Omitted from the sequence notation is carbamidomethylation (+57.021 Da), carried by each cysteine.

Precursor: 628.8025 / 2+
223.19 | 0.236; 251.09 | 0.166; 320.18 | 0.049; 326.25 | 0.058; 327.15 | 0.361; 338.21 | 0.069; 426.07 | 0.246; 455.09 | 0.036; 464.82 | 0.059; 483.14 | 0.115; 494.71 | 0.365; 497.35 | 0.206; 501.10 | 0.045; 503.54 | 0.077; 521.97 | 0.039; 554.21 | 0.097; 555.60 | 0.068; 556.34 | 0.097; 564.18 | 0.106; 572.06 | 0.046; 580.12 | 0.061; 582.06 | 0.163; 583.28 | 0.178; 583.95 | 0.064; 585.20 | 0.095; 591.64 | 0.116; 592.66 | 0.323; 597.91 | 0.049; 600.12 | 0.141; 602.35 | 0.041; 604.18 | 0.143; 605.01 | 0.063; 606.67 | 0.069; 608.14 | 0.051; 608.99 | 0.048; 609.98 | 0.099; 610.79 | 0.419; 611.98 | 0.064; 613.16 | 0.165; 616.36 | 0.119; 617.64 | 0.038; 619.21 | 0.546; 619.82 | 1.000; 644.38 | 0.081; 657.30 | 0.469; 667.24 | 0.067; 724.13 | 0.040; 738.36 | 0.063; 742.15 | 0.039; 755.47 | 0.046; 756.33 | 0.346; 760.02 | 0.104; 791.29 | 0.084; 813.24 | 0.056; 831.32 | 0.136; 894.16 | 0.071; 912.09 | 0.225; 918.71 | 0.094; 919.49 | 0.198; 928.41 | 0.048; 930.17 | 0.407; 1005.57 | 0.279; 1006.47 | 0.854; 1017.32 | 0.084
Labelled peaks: 327.15 y3 +SSK(+6.02); 497.35 y5 +GI; 657.30 y6 +C; 756.33 y7 +V; 919.49 y8 +Y; 1006.47 y9 +S; 585.20 y10 2+ +Y; 251.09 b2 +SY; 338.21 b3 +S; 501.10 b4 +Y; 600.12 b5 +V; 1017.32 b9; 738.36 y7-H2O; 483.14 b4-H2O; 223.19 a2 or y2-NH3; 619.82 precursor-H2O 2+
Assignment: SYSYVCGISSK(+6.02)
How sure: 0.99
Also possible: none in contention
Mods: a heavy SILAC label on K11 | Calculated monoisotopic mass: 1255.5850 Da | Intensity explained: 43% | Bonds covered: 8 of 10 | Protein match: GMP synthase [glutamine-hydrolyzing] (Gmps, Q3THK7) | Residues: 525-535 | Taxon: Mus musculus | Order not fixed by the main ion series: G7-I8, S10-K11

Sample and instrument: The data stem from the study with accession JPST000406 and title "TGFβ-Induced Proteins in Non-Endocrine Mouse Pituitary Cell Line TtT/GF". Species sampled: Mus musculus. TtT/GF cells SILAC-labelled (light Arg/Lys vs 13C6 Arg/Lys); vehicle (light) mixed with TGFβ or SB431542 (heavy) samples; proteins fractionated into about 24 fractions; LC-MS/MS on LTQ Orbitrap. Recorded for this sample: strain: TtT/GF; material: cultured cells; silac mix: vehicle (light) and SB431542 TGFβ receptor I inhibitor (heavy); fraction: fraction 20. The proteins underwent trypsin digestion. Spectrometer: LTQ Orbitrap. MS2 resolution: low (0.5 m/z tolerance).